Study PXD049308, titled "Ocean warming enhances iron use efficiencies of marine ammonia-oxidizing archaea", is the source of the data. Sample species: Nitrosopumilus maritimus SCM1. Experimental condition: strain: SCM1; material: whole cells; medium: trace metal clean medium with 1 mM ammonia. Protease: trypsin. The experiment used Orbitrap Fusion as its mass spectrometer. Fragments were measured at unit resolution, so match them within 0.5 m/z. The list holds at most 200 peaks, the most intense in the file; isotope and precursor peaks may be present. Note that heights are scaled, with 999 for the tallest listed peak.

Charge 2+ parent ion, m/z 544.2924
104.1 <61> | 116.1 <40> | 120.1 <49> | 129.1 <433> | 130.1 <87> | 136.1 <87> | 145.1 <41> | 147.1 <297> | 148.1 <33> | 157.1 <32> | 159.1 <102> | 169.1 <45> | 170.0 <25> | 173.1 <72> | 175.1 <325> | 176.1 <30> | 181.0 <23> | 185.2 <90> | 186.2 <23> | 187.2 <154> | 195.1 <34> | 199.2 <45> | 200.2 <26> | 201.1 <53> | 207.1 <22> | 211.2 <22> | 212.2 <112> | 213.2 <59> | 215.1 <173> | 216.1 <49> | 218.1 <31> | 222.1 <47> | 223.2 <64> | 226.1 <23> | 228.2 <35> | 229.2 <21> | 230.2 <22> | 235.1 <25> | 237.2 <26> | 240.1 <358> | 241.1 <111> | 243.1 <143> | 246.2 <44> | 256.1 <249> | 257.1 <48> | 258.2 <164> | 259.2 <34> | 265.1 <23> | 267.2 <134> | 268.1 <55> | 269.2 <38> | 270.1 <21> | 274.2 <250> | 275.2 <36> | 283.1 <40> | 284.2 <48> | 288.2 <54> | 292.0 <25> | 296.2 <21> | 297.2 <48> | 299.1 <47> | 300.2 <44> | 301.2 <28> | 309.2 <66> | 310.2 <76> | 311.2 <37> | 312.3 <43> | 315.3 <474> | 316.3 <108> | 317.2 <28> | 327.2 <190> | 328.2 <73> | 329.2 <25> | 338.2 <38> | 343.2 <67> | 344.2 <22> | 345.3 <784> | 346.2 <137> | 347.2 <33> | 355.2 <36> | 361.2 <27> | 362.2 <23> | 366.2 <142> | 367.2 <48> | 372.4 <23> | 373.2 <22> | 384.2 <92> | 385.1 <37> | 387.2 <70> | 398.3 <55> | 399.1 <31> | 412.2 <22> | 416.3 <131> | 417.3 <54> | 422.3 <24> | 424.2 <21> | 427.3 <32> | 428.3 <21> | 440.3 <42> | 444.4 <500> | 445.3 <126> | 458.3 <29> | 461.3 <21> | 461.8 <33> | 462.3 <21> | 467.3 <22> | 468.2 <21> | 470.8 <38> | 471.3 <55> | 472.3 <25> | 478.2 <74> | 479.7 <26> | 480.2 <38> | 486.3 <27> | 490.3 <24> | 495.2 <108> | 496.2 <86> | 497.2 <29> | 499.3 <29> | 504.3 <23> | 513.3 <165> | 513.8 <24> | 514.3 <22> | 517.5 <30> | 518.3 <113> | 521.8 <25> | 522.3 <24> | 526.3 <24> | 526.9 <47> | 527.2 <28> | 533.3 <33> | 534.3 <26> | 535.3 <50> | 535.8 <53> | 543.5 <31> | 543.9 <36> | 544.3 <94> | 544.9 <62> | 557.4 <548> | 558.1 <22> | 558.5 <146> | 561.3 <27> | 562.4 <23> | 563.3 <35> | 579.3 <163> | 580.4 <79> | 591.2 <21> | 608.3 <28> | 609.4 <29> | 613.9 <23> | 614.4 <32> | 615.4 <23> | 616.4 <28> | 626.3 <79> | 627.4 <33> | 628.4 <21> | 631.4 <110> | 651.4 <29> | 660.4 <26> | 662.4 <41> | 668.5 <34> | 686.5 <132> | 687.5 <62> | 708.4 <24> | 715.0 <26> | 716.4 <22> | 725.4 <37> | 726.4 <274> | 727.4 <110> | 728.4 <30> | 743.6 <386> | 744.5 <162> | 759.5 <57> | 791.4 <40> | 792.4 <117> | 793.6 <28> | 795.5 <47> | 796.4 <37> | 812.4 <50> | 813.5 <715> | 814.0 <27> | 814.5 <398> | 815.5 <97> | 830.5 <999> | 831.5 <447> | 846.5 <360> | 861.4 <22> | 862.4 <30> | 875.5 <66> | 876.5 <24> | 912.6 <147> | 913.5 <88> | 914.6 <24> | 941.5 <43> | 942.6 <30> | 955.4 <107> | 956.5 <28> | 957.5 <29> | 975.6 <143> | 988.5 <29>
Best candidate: EQSGELVGLR (prob. 0.99)
Modified residues: none
Intensity explained: 38%
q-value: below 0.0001
Source protein: Threonine--tRNA ligase (thrS, A9A2B1)
Location: 326-335
Taxon: Nitrosopumilus maritimus
Observed mass: 1086.570 Da
Stretches of unproven order: E1-Q2
Interpreted peaks: 175.1 [y(1)], 288.2 [y(2)], 345.3 [y(3)], 444.4 [y(4)], 557.4 [y(5)], 686.5 [y(6)], 743.6 [y(7)], 830.5 [y(8)], 258.2 [b(2)], 668.5 [y(6)-H2O], 813.5 [y(8)-NH3], 240.1 [b(2)-H2O], 327.2 [b(3)-H2O], 384.2 [b(4)-H2O], 513.3 [b(5)-H2O], 626.3 [b(6)-H2O], 230.2 [a(2)], 726.4 [y(7)-NH3 or b(7)-NH3], 445.3 [y(4) M+1], 687.5 [y(6) M+1], 744.5 [y(7) M+1], 831.5 [y(8) M+1]